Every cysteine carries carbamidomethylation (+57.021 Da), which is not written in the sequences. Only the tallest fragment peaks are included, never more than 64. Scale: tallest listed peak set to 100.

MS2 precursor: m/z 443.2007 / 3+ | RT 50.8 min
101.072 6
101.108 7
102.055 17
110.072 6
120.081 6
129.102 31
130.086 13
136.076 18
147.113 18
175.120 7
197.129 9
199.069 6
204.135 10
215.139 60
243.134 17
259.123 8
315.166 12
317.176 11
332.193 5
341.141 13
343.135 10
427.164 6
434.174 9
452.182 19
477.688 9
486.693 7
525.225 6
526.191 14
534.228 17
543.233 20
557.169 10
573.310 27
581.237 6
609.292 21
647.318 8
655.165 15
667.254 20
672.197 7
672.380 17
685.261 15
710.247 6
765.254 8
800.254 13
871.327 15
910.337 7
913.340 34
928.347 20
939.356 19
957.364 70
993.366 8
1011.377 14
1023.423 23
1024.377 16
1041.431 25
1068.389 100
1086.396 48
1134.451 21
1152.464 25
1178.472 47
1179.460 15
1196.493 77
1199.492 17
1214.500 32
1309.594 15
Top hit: LELTADWEQGK, carrying a calcium ion in place of two protons (+37.947 Da) at an undetermined site 90%
Measured neutral mass: 1326.580 Da
Fragment ions:
101.072 6 imm Q
101.108 7 imm K
102.055 17 imm E
110.072 6 ?
120.081 6 ?
129.102 31 y1-H2O
130.086 13 y1-NH3
136.076 18 ?
147.113 18 y1
175.120 7 ?
197.129 9 ?
199.069 6 ?
204.135 10 y2
215.139 60 a2
243.134 17 b2
259.123 8 ?
315.166 12 y3-NH3
317.176 11 ?
332.193 5 y3
341.141 13 ?
343.135 10 ?
427.164 6 y7-H2O^2+
434.174 9 ?
452.182 19 ?
477.688 9 y8-H2O^2+
486.693 7 y8^2+
525.225 6 ?
526.191 14 ?
534.228 17 y9-H2O^2+
543.233 20 y9^2+
557.169 10 ?
573.310 27 ?
581.237 6 ?
609.292 21 ?
647.318 8 y5
655.165 15 ?
667.254 20 ?
672.197 7 ?
672.380 17 ?
685.261 15 ?
710.247 6 ?
765.254 8 ?
800.254 13 ?
871.327 15 y7
910.337 7 ?
913.340 34 ?
928.347 20 ?
939.356 19 ?
957.364 70 ?
993.366 8 ?
1011.377 14 ?
1023.423 23 ?
1024.377 16 ?
1041.431 25 ?
1068.389 100 ?
1086.396 48 ?
1134.451 21 ?
1152.464 25 ?
1178.472 47 ?
1179.460 15 ?
1196.493 77 y10-H2O
1199.492 17 ?
1214.500 32 y10
1309.594 15 ?

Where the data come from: Sample details: organism: Treponema phagedenis; material: cell pellet. Protease for the digest: trypsin. Which instrument? Q Exactive.